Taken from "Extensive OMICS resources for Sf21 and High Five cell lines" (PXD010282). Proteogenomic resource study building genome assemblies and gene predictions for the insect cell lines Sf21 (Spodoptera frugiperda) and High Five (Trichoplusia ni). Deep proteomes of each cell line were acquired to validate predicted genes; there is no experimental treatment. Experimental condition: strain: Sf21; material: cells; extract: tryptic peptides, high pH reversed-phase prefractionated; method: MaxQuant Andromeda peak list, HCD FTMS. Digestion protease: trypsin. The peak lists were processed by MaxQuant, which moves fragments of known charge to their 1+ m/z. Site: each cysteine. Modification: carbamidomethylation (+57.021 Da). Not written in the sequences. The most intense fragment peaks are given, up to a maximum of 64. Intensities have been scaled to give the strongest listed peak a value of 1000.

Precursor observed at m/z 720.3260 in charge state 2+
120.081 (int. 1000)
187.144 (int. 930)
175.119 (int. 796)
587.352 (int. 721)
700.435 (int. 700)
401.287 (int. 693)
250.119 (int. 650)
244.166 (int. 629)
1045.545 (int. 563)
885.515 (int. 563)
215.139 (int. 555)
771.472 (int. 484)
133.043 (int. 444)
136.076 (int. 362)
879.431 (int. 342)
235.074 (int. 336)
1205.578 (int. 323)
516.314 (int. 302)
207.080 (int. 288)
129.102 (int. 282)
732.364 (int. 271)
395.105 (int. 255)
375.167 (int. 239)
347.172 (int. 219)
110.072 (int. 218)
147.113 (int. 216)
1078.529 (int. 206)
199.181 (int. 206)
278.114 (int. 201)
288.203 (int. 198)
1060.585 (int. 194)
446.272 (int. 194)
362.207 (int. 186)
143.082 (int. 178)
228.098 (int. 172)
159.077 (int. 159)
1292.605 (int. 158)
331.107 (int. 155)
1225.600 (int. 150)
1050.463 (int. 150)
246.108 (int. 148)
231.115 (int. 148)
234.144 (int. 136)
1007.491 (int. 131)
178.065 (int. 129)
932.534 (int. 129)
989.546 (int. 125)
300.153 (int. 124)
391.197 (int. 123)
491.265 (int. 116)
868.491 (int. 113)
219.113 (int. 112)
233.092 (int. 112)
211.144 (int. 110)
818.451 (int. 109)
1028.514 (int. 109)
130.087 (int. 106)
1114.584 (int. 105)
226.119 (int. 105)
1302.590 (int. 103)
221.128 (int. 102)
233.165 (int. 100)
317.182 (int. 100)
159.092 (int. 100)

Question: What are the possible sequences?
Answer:
1) M(+15.99)SCCNALADLLR [0.99]

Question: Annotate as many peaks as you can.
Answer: y_1+ = 175.12, y_2+ = 288.20, y_3+ = 401.29, y_4+ = 516.31, y_5+ = 587.35, y_6+ = 700.44, y_7+ = 771.47, y_8+ = 885.52, y_9+ = 1045.55, y_10+ = 1205.58, y_11+ = 1292.61, b_2+ = 235.07, b_3+ = 395.11, y_8-NH3+ = 868.49, y_9-NH3+ = 1028.51, b_3-CH4SO+ = 331.11, a_2+ = 207.08, LAD internal = 300.15, imm. C(cam) = 133.04

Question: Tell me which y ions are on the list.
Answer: y1, y2, y3, y4, y5, y6, y7, y8, y9, y10 and y11.

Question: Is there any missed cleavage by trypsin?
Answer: No site was missed.